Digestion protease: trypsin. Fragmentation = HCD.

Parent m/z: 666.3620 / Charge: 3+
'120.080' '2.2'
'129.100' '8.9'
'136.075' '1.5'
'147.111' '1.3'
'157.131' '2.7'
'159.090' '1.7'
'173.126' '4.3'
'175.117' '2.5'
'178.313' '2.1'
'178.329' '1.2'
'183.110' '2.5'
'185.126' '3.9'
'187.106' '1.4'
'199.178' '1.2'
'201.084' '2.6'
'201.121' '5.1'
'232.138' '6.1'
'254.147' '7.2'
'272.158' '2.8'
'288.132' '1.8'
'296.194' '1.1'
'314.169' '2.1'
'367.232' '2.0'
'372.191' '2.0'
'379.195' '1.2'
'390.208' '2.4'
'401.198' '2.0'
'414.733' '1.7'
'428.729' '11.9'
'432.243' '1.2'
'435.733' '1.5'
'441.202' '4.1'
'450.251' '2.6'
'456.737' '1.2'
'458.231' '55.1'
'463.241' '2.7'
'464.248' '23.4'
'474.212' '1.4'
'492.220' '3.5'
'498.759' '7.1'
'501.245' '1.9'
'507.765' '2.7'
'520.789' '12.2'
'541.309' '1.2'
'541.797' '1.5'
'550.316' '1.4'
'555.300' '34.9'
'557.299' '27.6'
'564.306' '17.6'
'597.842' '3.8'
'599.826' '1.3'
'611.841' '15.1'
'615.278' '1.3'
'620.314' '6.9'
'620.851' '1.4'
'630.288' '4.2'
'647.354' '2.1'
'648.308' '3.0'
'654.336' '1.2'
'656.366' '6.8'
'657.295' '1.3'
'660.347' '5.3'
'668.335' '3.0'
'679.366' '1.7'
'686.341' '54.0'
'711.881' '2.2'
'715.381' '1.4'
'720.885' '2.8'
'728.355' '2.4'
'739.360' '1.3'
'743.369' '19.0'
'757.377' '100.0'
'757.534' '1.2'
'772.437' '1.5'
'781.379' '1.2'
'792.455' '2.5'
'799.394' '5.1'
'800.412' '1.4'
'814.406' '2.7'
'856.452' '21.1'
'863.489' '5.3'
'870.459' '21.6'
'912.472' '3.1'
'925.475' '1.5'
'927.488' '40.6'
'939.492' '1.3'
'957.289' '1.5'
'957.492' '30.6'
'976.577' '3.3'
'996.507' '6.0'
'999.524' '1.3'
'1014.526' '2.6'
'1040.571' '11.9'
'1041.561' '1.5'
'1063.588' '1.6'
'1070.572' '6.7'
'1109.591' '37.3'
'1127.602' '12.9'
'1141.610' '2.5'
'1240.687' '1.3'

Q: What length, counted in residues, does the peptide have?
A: A total of 19 residues.

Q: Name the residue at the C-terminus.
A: Arginine, written R.

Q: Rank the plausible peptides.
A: KPM[Oxidation]GAEILALSIAEVPEGR (0.99)

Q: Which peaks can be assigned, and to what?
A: y1 175.117 | y2 232.138 | y4 458.231 | y5 557.299 | y6 686.341 | y7 757.377 | y7++ 379.195 | y8 870.459 | y8++ 435.733 | y9 957.492 | y10 1070.572 | y11 1141.610 | b5 501.245 | b6 630.288 | b7 743.369 | b7++ 372.191 | b8 856.452 | b8++ 428.729 | b9 927.488 | b9++ 464.248 | b10 1040.571 | b10++ 520.789 | b11 1127.602 | b11++ 564.306 | b12 1240.687 | b12++ 620.851 | b13++ 656.366 | b14++ 720.885 | y4-NH3 441.202 | y6-H2O 668.335 | y7-H2O 739.360 | b7-CH4SO 679.366 | b8-CH4SO 792.455 | b9-CH4SO 863.489 | b10-CH4SO 976.577 | b11-H2O 1109.591 | b11-H2O++ 555.300 | b12-H2O++ 611.841 | b13-H2O++ 647.354 | b14-H2O++ 711.881 | precursor-H2O+++ 660.347 | int LA-CO 157.131 | int LS-CO 173.126 | int LS-H2O 183.110 | int LA 185.126 | int AE 201.084 | int LS 201.121 | int ALS-H2O 254.147 | int ALS 272.158 | int AEI 314.169 | int SIAE 401.198 | int PM[Oxidation]GAEI 615.278

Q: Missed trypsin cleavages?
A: Missed cleavages: none.